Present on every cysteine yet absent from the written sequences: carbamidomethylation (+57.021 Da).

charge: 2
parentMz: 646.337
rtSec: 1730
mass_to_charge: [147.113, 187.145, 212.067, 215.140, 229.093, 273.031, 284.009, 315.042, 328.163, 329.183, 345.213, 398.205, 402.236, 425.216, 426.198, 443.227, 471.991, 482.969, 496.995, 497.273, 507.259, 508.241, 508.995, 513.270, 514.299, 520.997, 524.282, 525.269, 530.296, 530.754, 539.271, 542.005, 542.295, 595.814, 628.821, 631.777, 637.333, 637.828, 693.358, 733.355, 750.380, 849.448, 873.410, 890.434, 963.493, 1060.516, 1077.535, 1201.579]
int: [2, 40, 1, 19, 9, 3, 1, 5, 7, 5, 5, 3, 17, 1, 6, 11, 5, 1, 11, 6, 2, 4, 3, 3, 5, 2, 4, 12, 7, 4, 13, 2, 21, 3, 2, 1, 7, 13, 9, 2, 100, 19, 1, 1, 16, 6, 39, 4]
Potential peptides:
1) TLNNVGYQGPTK, 99%
PTMs: none
Calculated mass: 1290.6568 Da
Share of listed intensity explained: 88%
Species: Homo sapiens
Neutral mass: 1290.659 Da
Annotation: 147.113 y1+, 187.145 a2+, 215.140 b2+, 229.093 internal NN, 328.163 internal NNV, 329.183 b3+, 345.213 y3+, 402.236 y4+, 425.216 b4-H2O+, 426.198 b4-NH3+, 443.227 b4+, 513.270 y5-NH3+, 514.299 a5+, 524.282 b5-H2O+, 525.269 b5-NH3+, 530.296 y5+, 530.754 y10-NH3++, 539.271 y10++, 542.295 b5+, 595.814 y11++, 637.333 p-H2O++, 637.828 p-NH3++, 693.358 y6+, 733.355 y7-NH3+, 750.380 y7+, 849.448 y8+, 873.410 b8-NH3+, 890.434 b8+, 963.493 y9+, 1060.516 y10-NH3+, 1077.535 y10+

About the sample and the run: Sampled organism(s): Homo sapiens. Which fragmentation method? HCD.